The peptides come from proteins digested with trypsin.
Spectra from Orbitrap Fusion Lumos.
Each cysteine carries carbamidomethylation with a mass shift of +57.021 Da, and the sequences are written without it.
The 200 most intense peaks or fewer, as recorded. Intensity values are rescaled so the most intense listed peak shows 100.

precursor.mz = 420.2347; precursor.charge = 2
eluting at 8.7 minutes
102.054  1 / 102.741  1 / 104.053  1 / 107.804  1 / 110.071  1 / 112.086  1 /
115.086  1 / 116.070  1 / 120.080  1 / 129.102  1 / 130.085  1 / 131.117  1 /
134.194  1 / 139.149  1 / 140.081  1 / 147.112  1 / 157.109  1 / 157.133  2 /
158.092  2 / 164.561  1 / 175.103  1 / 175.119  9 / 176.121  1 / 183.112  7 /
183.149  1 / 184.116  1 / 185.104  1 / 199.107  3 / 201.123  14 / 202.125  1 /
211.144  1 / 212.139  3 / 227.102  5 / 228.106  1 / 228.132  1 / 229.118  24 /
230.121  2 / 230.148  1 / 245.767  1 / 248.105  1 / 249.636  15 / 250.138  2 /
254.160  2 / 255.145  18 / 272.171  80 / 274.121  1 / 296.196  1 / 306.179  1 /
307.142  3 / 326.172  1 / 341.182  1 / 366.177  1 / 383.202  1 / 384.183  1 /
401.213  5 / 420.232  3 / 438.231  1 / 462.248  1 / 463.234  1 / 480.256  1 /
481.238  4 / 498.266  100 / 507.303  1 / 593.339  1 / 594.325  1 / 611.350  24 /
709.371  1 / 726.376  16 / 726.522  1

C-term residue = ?
Arginine (R)

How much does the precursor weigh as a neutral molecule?
Computed: 838.455 Da. Method: (m/z − 1.00728) × 2.

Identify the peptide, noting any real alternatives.
- LDIPEPR (fairly confident, 90%)
- IDIPEPR (doubtful, 10%)
Leucine and isoleucine cannot be told apart here.

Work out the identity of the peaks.
102.054 = Imm-E, 112.086 = Imm-R-NH3, 157.109 = y1-H2O, 158.092 = y1-NH3, 175.119 = y1, 176.121 = y1 iso1, 183.149 = int IP-CO, 199.107 = int PE-CO, 201.123 = a2, 202.125 = a2 iso1, 211.144 = int IP, 227.102 = int PE, 228.106 = int PE iso1, 229.118 = b2, 230.121 = b2 iso1, 249.636 = y4++, 250.138 = y4++ iso1, 254.160 = y2-H2O, 255.145 = y2-NH3, 272.171 = y2, 306.179 = y5++, 326.172 = int DIP, 383.202 = y3-H2O, 384.183 = y3-NH3, 401.213 = y3, 420.232 = prec++, 480.256 = y4-H2O, 481.238 = y4-NH3, 498.266 = y4, 593.339 = y5-H2O, 594.325 = y5-NH3, 611.350 = y5, 726.376 = y6

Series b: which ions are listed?
b2.

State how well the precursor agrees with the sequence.
Theoretical m/z = 420.2347, thus error = 0.0 ppm.

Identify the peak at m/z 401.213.
The signal at m/z 401.213 corresponds to y3, namely the last 3 residues (EPR), charge 1+.

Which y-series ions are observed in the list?
y1, y2, y3, y4, y5 and y6.